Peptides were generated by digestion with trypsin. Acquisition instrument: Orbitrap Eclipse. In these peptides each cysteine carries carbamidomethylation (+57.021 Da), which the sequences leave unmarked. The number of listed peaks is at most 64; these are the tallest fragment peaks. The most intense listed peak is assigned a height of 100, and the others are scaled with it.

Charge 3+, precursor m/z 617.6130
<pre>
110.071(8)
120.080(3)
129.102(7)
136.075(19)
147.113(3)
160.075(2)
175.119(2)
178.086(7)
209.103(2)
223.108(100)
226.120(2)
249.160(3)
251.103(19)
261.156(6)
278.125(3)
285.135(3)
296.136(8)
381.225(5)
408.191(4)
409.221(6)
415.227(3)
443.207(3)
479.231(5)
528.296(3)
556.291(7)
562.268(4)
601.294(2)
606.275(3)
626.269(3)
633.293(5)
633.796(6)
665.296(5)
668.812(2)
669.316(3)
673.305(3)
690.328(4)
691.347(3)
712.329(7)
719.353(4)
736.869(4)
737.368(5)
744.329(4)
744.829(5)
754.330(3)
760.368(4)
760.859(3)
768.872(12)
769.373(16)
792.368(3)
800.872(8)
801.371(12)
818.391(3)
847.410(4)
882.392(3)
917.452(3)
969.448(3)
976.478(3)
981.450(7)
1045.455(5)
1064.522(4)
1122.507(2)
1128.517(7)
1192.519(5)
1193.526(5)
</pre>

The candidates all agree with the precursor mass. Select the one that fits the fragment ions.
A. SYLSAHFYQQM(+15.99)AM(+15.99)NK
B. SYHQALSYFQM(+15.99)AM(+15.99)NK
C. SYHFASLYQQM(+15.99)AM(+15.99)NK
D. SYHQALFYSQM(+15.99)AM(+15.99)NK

Best fit: A

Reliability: 99%
Identified fragments: 110.071 is H immonium; 120.080 is F immonium; 129.102 is y1-H2O+; 136.075 is Y immonium; 147.113 is y1+; 209.103 is int(AH); 223.108 is a2+; 251.103 is b2+; 261.156 is y2+; 278.125 is int(SAH-H2O); 285.135 is int(HF); 296.136 is int(SAH); 408.191 is y3+; 409.221 is int(LSAH); 443.207 is int(SAHF); 479.231 is y4+; 562.268 is y5-CH4SO+; 626.269 is y5+; 633.293 is y10-CH4SO++; 633.796 is y10-CH4SO++ iso1; 665.296 is y10++; 690.328 is y6-CH4SO+; 712.329 is y12-CH4SO++; 744.329 is y12++; 744.829 is y12++ iso1; 754.330 is y6+; 768.872 is y13-CH4SO++; 769.373 is y13-CH4SO++ iso1; 792.368 is y13-NH3++; 800.872 is y13++; 801.371 is y13++ iso1; 818.391 is y7-CH4SO+; 882.392 is y7+; 969.448 is b8+; 981.450 is y8-CH4SO+; 1045.455 is y8+; 1128.517 is y9-CH4SO+; 1192.519 is y9+; 1193.526 is y9+ iso1